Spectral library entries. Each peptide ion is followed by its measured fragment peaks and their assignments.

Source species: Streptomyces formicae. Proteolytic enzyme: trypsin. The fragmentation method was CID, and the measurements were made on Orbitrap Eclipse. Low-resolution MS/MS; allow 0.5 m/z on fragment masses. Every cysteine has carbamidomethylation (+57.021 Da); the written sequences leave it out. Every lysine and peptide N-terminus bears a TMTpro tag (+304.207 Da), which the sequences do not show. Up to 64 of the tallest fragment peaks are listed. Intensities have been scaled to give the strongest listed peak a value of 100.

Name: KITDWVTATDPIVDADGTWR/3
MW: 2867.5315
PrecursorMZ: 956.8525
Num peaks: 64
519.3 18 y4
520.3 7 y4 M+1
533.9 36 b4++
534.4 17
626.9 15 b5++
627.5 9
662.4 4
676.4 26 b6++
677.0 24
705.4 20 y6
706.4 6 y6 M+1
717.9 7
718.5 6
727.0 14 b7++
727.6 14
753.5 9
754.1 11
762.5 12 b8++
763.0 13
804.5 6
812.9 7 b9++
813.5 13
820.4 9 y7
861.5 6 b10-H2O++
862.0 9
870.5 55 b10++
871.1 100
911.6 4
919.5 14 y8
920.5 4 y8 M+1
939.0 5
939.5 7
981.7 4
1025.6 5
1066.7 4
1082.6 6 b14++
1083.1 11
1129.6 68 y10
1130.6 56 y10 M+1
1131.6 16
1175.7 6 b16++
1176.2 14
1176.7 8
1244.6 14 y11
1245.6 13 y11 M+1
1345.7 14 y12
1346.7 18
1347.7 5
1351.8 5 b6
1355.2 9
1355.8 7
1356.2 5
1356.7 8
1357.2 15
1357.7 19
1358.3 17
1416.7 7 y13
1417.7 8
1517.7 14 y14
1518.7 16 y14 M+1
1519.7 6
1802.9 6 y16
1803.9 11
1804.9 6
Confidence in the match: 0.99